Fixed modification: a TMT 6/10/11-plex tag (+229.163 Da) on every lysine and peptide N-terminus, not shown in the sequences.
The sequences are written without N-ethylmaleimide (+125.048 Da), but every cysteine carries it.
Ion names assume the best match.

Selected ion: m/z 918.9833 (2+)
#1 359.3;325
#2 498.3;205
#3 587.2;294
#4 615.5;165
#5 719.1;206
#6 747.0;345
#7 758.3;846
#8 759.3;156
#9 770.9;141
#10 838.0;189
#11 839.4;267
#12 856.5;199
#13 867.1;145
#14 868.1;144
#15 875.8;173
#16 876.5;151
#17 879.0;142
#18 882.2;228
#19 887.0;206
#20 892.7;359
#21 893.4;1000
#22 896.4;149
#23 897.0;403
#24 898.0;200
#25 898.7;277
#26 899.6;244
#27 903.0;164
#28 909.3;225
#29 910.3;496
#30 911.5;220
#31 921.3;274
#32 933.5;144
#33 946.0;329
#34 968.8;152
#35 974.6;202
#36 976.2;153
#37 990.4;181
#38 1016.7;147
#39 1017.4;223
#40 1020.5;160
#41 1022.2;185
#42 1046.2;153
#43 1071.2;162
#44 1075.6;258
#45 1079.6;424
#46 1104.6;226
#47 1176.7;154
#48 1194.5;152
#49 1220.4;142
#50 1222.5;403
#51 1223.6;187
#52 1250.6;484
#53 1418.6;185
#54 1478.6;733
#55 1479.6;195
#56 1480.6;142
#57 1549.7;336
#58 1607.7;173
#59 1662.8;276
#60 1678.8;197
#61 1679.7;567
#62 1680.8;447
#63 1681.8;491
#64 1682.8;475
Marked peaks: {"615.5": "y5", "1079.6": "y9", "1250.6": "y11", "1478.6": "y12", "359.3": "b1", "587.2": "b2", "758.3": "b4", "921.3": "b5", "1222.5": "b8", "1549.7": "b11", "1662.8": "b12", "1418.6": "b10-H2O", "893.4": "a5", "990.4": "a6", "1194.5": "a8", "910.3": "precursor-H2O 2+", "759.3": "b4 13C", "1223.6": "b8 13C", "1479.6": "y12 13C"}
Candidate peptides:
#1 ECGNYPGFLTILR 99%
Modifications: only the fixed ones
Cleavages seen: 7 of 12

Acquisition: The sample was obtained from Mus musculus. Proteins were proteolysed with trypsin. Acquisition: CID on LTQ Orbitrap Velos. Fragments were measured at unit resolution, so match them within 0.5 m/z.